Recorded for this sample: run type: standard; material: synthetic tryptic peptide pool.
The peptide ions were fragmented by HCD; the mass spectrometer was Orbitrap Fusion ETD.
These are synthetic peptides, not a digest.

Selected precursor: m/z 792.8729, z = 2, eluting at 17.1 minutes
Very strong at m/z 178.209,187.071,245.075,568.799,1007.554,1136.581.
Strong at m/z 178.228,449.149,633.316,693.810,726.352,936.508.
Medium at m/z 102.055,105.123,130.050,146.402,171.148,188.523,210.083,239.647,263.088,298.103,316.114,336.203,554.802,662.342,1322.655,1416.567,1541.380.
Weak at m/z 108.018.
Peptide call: VVHKETELAEEGED
P(correct): 99%
Not ruled out: -
Mods: none; Explained intensity: 73%; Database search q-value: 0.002; Precursor neutral mass: 1583.731 Da; Residues whose order the peaks leave open: K4-L8
Matched peaks:
Imm-E: 102.055
a2+: 171.148
int. EG: 187.071
y2-H2O+: 245.075
y2+: 263.088
int. EEG-H2O: 298.103
int. EEG: 316.114
b3+: 336.203
y4+: 449.149
b10++: 568.799
b11++: 633.316
y12++: 693.810
b13++: 726.352
b8+: 936.508
b9+: 1007.554
b10+: 1136.581
b12+: 1322.655